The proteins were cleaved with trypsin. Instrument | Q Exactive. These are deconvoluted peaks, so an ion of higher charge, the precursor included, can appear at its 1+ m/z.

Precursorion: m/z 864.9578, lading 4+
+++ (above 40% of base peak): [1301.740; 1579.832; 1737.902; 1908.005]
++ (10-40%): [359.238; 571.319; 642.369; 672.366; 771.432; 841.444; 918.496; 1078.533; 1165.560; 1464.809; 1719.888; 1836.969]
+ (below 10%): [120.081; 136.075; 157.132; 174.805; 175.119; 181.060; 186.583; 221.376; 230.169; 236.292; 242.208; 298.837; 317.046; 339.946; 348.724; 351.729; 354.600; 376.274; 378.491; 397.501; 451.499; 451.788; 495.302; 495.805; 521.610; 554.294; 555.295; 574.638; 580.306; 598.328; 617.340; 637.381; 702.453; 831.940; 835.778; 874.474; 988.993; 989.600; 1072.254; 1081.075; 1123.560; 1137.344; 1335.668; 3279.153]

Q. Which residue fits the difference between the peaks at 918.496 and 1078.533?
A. Taking the difference yields 160.037, in agreement with cysteine (C) with carbamidomethylation, residue mass 160.031.

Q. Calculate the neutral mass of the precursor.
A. 3455.802 Da. Working: subtract the proton mass 1.00728 from the m/z, then multiply by 4.

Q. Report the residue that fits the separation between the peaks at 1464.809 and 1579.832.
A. The interval measures 115.023 and matches aspartate (D), residue mass 115.027.

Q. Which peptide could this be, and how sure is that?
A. [TMT6plex]-K[TMT6plex]DLSSPSQYDTGVALTGLSC[Carbamidomethyl]FVTPDLAR
Conf.: confident
Alternative assignments: none close

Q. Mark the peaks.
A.
175.12  y1+
359.24  y3+
571.32  y5+
672.37  y6+
771.43  y7+
918.50  y8+
1078.53  y9+
1165.56  y10+
1335.67  y12+
702.45  b2+
351.73  b2++
451.79  b4++
989.60  b5+
495.30  b5++
1301.74  b8+
1464.81  b9+
1579.83  b10+
1737.90  b12+
1836.97  b13+
1908.01  b14+
554.29  y5-NH3+
642.37  b8-H2O++
831.94  b11-H2O++
1081.08  b17-H2O++
120.08  immonium F
136.08  immonium Y
230.17  whole tag

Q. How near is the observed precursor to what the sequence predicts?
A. The error is +0.3 ppm relative to the theoretical m/z of 864.9576.

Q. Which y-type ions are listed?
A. y1, y3, y5, y6, y7, y8, y9, y10 and y12.